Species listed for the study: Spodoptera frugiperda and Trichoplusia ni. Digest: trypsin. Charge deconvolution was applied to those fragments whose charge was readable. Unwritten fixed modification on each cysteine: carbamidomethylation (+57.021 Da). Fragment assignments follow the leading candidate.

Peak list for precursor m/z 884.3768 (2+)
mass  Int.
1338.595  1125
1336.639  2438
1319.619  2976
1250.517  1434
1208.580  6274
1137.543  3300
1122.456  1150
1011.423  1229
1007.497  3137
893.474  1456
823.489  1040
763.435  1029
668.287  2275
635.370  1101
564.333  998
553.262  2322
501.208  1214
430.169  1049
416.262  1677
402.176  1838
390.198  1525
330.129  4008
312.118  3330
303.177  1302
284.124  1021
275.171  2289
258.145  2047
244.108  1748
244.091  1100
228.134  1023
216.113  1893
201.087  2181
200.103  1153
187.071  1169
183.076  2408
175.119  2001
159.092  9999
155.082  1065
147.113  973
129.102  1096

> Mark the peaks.
mz,ion
129.10,y1-H2O
147.11,y1
159.09,immonium W
187.07,b2
244.09,b3
258.15,y2-NH3
275.17,y2
390.20,y3
402.18,a4
430.17,b4
501.21,b5
553.26,y4
668.29,y5
1011.42,y8
1122.46,y9-NH3
1250.52,y10-NH3

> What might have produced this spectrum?
DAGWAQQDDIDYDQK
Estimated probability: 99%
Lower-ranked matches: none in contention

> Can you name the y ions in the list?
y1, y2, y3, y4, y5 and y8.

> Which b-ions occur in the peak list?
b2, b3, b4 and b5.